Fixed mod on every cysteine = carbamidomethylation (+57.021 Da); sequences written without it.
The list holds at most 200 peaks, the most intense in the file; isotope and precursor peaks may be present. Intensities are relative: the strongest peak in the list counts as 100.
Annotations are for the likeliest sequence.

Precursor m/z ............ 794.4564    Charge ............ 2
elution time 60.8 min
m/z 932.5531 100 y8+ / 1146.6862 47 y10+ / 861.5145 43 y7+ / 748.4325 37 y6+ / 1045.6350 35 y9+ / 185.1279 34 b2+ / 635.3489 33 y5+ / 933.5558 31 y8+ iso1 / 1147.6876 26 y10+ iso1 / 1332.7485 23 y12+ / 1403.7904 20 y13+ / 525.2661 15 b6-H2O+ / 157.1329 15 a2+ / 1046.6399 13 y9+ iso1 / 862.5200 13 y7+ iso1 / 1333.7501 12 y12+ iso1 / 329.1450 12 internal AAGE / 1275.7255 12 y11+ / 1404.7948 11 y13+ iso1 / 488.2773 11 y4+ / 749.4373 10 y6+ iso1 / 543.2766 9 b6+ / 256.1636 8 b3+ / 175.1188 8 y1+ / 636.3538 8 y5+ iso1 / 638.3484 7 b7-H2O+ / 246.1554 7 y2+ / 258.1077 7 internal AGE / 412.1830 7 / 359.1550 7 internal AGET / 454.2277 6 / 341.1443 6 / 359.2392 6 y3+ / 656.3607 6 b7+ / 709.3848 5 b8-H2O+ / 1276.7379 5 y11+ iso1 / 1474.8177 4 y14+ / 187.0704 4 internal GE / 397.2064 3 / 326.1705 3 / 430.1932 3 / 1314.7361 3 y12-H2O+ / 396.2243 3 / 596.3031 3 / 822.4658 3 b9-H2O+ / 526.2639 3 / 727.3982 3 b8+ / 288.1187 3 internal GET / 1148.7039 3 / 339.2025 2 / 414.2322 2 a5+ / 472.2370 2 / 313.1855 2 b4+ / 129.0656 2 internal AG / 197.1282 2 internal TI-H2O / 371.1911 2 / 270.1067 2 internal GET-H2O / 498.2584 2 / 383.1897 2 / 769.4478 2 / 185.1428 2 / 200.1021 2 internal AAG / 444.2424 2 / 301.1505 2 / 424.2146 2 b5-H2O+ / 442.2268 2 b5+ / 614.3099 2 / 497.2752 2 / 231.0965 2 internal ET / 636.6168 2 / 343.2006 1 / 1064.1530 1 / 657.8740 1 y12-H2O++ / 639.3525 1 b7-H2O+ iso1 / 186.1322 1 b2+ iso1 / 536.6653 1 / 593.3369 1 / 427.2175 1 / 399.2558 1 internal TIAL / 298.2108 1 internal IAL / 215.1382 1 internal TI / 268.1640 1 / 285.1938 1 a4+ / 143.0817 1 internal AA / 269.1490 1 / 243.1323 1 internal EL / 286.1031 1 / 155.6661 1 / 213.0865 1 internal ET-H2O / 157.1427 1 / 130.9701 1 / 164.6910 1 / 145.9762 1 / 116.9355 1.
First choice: IAAGETIALLFELAR [99%]
PTMs: none
Monoisotopic mass: 1586.9032 Da
Error: -3.1 ppm
Backbone bonds with an ion: 14 of 14
Organism: Homo sapiens
Order taken from the database: none

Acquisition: Sample: Homo sapiens. The enzyme used for digestion was trypsin. The method of fragmentation was HCD.